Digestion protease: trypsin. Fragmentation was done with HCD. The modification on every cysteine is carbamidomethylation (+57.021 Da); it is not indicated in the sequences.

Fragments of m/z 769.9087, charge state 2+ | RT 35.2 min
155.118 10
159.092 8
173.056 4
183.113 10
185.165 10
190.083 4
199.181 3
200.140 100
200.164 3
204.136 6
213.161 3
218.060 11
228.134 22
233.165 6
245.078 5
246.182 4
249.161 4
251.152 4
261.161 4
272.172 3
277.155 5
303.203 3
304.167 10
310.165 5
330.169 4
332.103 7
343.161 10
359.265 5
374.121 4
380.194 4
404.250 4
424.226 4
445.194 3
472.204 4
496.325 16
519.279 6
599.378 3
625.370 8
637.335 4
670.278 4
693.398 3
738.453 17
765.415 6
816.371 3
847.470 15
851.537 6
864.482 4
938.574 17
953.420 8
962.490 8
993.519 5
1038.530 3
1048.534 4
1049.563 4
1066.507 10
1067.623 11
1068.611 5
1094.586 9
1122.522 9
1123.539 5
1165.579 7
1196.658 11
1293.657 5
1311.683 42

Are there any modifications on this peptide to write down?
Negative.

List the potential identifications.
* NIDEESILEHLVK [99%]

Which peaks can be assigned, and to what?
246.182 [y2 +VK] | 359.265 [y3 +L] | 496.325 [y4 +H] | 625.370 [y5 +E] | 738.453 [y6 +L] | 851.537 [y7 +I] | 938.574 [y8 +S] | 1067.623 [y9 +E] | 1196.658 [y10 +E] | 1311.683 [y11 +D] | 228.134 [b2 +NI] | 343.161 [b3 +D] | 472.204 [b4 +E] | 670.278 [b6-H2O] | 200.140 [a2] | 185.165 [int(LV-CO)] | 213.161 [int(LV)] | 245.078 [int(DE)] | 251.152 [int(HL)] | 330.169 [int(ESI)] | 374.121 [int(DEE)] | 380.194 [int(LEH)]

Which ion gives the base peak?
The ion a2 gives the peak at m/z 200.140; it corresponds to the first 2 residues (NI), charge 1+, minus CO.